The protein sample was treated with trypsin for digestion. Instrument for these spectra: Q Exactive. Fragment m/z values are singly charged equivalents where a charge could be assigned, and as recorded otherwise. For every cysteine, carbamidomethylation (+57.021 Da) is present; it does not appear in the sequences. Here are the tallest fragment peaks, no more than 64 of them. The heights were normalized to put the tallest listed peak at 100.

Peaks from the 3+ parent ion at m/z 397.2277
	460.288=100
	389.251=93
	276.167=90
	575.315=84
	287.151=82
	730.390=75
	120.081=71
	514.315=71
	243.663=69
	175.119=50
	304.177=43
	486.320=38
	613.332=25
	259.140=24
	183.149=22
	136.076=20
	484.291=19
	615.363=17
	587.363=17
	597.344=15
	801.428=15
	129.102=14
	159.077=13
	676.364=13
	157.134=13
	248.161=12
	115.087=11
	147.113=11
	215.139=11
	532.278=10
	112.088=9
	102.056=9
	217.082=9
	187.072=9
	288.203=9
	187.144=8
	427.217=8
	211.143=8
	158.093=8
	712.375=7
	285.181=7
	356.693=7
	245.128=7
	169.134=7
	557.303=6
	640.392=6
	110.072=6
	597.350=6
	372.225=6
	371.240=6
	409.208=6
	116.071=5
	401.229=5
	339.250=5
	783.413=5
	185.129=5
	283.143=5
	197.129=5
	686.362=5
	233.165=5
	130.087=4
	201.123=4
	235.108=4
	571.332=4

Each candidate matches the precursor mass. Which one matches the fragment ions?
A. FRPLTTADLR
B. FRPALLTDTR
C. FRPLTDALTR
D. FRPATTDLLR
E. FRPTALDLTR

C
Matching b and y ions: 8 for A, 4 for B, 12 for C, 4 for D and 6 for E.

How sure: near certain
Ion assignments: y4+ at 460.288; y3+ at 389.251; y2+ at 276.167; y5+ at 575.315; b2-NH3+ at 287.151; b6+ at 730.390; imm. F at 120.081; b4+ at 514.315; y1+ at 175.119; b2+ at 304.177; a4+ at 486.320; y2-NH3+ at 259.140; int PL-CO at 183.149; b5+ at 615.363; b7+ at 801.428; int DA-CO at 159.077; y6+ at 676.364; int AL-CO at 157.134; int LT at 215.139; imm. R-NH3 at 112.088; int TD at 217.082; int DA at 187.072; int LT-CO at 187.144; int PLTD at 427.217; int PL at 211.143; y1-NH3+ at 158.093; b6-H2O+ at 712.375; b6-H2O++ at 356.693; y5-H2O+ at 557.303; b5-H2O+ at 597.350; y3-NH3+ at 372.225; y3-H2O+ at 371.240; b3+ at 401.229; b7-H2O+ at 783.413; int AL at 185.129; int LT-H2O at 197.129